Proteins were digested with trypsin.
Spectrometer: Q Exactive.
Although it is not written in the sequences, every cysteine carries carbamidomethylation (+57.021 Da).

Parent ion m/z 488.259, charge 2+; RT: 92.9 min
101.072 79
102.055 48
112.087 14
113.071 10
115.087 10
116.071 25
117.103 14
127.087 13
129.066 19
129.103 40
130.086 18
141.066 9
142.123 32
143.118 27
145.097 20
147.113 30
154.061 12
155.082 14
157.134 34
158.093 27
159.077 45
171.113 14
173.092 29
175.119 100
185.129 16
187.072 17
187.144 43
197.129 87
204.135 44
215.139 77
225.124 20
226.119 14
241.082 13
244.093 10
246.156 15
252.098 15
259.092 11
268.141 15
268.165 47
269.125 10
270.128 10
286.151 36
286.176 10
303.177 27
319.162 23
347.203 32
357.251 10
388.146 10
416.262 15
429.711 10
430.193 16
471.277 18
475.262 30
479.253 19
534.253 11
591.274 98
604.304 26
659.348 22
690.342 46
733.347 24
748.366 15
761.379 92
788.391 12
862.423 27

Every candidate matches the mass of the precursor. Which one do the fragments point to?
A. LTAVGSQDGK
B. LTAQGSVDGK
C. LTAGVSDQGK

A
How many b and y ions does each candidate match? 10 for A, 8 for B and 8 for C.

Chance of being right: 99%
Fragment matches:
* 101.072 = Q immonium
* 129.103 = y1-18
* 130.086 = y1-17
* 147.113 = y1
* 187.144 = a2
* 197.129 = b2-18
* 204.135 = y2
* 215.139 = b2
* 268.165 = b3-18
* 286.176 = b3
* 319.162 = y3
* 388.146 = internal GSQD
* 430.193 = y4-17
* 479.253 = parent-18^2
* 534.253 = y5
* 591.274 = y6
* 690.342 = y7
* 761.379 = y8
* 862.423 = y9